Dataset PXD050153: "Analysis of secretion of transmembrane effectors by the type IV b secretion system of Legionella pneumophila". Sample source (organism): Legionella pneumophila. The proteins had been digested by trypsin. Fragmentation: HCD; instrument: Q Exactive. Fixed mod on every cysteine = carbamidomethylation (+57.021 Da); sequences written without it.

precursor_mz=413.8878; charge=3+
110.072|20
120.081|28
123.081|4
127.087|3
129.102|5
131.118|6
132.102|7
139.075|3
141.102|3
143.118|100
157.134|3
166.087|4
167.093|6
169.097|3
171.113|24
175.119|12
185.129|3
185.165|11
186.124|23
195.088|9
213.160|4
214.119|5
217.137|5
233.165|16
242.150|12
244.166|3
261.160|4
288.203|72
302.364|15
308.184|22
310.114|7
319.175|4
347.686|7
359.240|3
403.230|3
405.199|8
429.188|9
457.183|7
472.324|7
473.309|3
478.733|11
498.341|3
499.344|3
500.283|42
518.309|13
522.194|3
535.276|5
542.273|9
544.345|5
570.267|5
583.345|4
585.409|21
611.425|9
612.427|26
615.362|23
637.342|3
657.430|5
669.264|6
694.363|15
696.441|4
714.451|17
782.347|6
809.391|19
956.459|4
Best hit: GILFDGHPDLR [firm]
Modifications: none | Monoisotopic mass: 1238.6408 Da | Mass error: +0.6 ppm | Intensity explained: 56% | Protein match: NADH-quinone oxidoreductase subunit C (nuoC, Q5ZRU0) | Taxon: Legionella pneumophila | Observed mass: 1238.642 Da | Peptide ends: one end was not made by the enzyme
Peak identities: 175.119 y1 | 288.203 y2 | 403.230 y3 | 500.283 y4 | 637.342 y5 | 319.175 y5++ | 694.363 y6 | 347.686 y6++ | 809.391 y7 | 405.199 y7++ | 956.459 y8 | 478.733 y8++ | 535.276 y9++ | 171.113 b2 | 143.118 a2 | 167.093 internal GH-CO | 195.088 internal GH | 233.165 internal LF-CO | 261.160 internal LF | 310.114 internal DGH | 457.183 internal FDGH | 110.072 immonium H | 120.081 immonium F